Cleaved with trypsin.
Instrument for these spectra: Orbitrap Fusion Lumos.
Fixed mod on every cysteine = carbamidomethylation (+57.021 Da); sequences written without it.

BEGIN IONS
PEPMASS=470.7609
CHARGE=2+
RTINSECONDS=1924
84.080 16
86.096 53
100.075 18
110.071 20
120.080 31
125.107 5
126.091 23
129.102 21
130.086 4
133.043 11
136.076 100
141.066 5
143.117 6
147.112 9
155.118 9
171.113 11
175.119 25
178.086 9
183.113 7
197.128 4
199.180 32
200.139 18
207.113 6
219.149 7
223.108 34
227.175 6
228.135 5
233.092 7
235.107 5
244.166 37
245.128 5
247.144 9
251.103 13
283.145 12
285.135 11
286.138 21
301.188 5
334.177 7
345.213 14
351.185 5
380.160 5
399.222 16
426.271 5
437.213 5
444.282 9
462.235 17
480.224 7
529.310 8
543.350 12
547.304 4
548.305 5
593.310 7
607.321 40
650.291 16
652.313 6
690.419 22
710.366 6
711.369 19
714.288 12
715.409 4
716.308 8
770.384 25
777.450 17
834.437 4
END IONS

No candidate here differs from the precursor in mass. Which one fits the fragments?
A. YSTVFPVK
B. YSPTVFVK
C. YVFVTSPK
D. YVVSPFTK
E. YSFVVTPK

It's E: YSFVVTPK. Matched b and y ions per candidate: 4 for A, 4 for B, 3 for C, 2 for D and 8 for E.

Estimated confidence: 99%
Marked peaks:
- Y immonium, 136.08
- y2, 244.17
- a2, 223.11
- F immonium, 120.08
- y6, 690.42
- y1-H2O, 129.10
- y7, 777.45
- K-NH3 immonium, 84.08
- y3, 345.21
- b2, 251.10
- y5, 543.35
- y1, 147.11
- y4, 444.28
- internal-SFV, 334.18
- b2-H2O, 233.09
- y4-H2O, 426.27
- b3-H2O, 380.16
- y1-NH3, 130.09